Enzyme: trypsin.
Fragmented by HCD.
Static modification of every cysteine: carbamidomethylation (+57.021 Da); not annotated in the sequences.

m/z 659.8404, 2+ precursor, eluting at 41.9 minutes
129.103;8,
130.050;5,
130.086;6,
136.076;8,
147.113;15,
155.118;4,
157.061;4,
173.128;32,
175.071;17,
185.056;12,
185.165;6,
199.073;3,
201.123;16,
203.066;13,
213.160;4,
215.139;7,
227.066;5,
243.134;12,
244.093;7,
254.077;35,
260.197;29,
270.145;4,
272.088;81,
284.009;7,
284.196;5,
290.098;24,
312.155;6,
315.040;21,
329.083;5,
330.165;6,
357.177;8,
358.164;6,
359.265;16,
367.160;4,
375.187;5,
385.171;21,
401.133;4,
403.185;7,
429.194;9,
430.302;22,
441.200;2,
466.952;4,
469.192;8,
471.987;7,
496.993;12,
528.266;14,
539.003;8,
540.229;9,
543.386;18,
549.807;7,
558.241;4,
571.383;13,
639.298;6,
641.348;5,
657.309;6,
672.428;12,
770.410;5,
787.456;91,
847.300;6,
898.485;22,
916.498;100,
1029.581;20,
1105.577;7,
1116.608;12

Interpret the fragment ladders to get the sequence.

The 2+ precursor at m/z 659.8404 corresponds to a neutral mass of 1317.666 Da.

y ladder, read from the C-terminal end, beginning with water plus a proton (19.018):
y1 147.113: +128.095 = K
y2 260.197: +113.084 = L/I
y3 359.265: +99.068 = V
y4 430.302: +71.037 = A
y5 543.386: +113.084 = L/I
y6 672.428: +129.042 = E
y7 787.456: +115.028 = possibly D
y8 916.498: +129.042 = E
y9 1029.581: +113.083 = L/I
y10 1116.608: +87.027 = S
End of the y ladder to MH+: 202.07 = possibly A + M, or D + S (order not shown)

b ladder from the N-terminus, baseline proton = 1.007:
b2 203.066: +202.059 = possibly A + M, or D + S (order not shown)
b3 290.098: +87.032 = S
b4 403.185: +113.087 = L/I

Partial sequence: [gap 202.059]SLE[gap 115.028]ELAVLK. I and L are not distinguished.

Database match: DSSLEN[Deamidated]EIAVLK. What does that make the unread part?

The gap of 202.059 is DS, calculated 202.059.
The gap of 115.028 is N[Deamidated], calculated 115.027.
Whole peptide: calculated 1317.666 Da, measured 1317.666.

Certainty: high
Fragment matches: 129.103 y1-H2O, 130.086 y1-NH3, 147.113 y1, 173.128 int. SL-CO, 175.071 a2, 185.056 b2-H2O, 185.165 int. VL-CO, 201.123 int. SL, 203.066 b2, 213.160 int. VL, 215.139 int. LE-CO, 243.134 int. LE, 260.197 y2, 272.088 b3-H2O, 284.196 int. IAV, 290.098 b3, 312.155 int. SLE-H2O, 330.165 int. SLE, 358.164 int. LEN[Deamidated], 359.265 y3, 375.187 a4, 385.171 b4-H2O, 403.185 b4, 430.302 y4, 543.386 y5, 549.807 y10-H2O 2+, 672.428 y6, 787.456 y7, 898.485 y8-H2O, 916.498 y8, 1029.581 y9, 1116.608 y10